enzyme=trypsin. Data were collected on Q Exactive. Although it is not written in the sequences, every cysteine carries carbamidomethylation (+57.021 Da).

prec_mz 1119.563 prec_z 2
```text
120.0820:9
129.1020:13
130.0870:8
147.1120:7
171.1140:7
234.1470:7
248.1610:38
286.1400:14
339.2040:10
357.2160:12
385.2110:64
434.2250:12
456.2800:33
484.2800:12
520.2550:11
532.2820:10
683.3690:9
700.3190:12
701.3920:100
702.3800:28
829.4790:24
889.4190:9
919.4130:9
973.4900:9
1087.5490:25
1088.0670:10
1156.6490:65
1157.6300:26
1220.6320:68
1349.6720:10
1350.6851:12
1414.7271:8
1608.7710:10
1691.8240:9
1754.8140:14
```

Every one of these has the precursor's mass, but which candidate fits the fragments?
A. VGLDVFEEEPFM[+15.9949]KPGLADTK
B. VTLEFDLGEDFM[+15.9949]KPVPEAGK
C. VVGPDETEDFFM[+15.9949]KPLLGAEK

A (VGLDVFEEEPFM[+15.9949]KPGLADTK).

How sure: near certain
Interpreted peaks: {"imm(F)": 120.08, "a2": 129.10, "y1-NH3": 130.09, "y1": 147.11, "GL internal": 171.11, "y2": 248.16, "GLD internal": 286.14, "PGLA internal": 339.20, "a4": 357.22, "b4": 385.21, "y4": 434.23, "a5": 456.28, "b5": 484.28, "y7-H2O": 683.37, "y7": 701.39, "y8": 829.48, "b8": 889.42, "precursor-CH4SO++": 1087.55, "y11": 1220.63, "y12": 1349.67, "y12 isotope": 1350.69, "y13-CH4SO": 1414.73, "b15": 1691.82, "y15": 1754.81}